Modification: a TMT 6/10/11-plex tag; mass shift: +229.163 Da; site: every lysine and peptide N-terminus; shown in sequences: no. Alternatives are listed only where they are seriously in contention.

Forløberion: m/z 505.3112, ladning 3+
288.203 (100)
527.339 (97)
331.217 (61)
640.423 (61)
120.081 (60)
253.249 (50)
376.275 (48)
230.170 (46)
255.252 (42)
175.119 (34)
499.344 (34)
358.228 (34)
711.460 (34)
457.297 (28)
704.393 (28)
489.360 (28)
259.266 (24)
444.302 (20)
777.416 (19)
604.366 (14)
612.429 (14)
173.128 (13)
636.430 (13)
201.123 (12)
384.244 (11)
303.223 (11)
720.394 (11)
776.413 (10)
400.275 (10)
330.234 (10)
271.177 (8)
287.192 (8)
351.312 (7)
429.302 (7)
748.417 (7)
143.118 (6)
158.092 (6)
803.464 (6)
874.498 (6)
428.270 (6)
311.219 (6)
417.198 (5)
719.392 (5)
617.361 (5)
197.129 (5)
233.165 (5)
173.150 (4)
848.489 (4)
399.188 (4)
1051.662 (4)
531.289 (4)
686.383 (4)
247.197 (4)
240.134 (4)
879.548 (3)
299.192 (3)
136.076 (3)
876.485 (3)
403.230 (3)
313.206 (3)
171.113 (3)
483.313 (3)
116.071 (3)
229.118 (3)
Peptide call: TPVIAVSLTDIR, 99%
Mods: only the fixed ones | Theoretical neutral mass: 1512.9078 Da | Bond coverage: 10 of 11 | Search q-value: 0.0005 | Stretches of unproven order: L8-T9
Fragment matches:
- internal AV-CO, 143.118
- y(1)-NH3, 158.092
- internal AV, 171.113
- internal SL-CO, 173.128
- y(1), 175.119
- internal PV, 197.129
- internal SL, 201.123
- internal DI, 229.118
- tag ion, 230.170
- y(2)-NH3, 271.177
- y(2), 288.203
- a(1), 303.223
- b(1), 331.217
- a(2), 400.275
- y(3), 403.230
- internal SLTD, 417.198
- b(2), 428.270
- a(3), 499.344
- b(3), 527.339
- a(4), 612.429
- y(5), 617.361
- b(4), 640.423
- y(6)-H2O, 686.383
- y(6), 704.393
- b(5), 711.460
- y(7), 803.464
- y(8), 874.498
- b(7)-H2O, 879.548

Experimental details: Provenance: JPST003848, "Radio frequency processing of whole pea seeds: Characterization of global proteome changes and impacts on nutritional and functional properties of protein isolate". Species sampled: Lathyrus oleraceus subsp. oleraceus. Conditions of this sample: material: seed protein isolate. The protein sample was treated with trypsin for digestion. The data come from Q Exactive.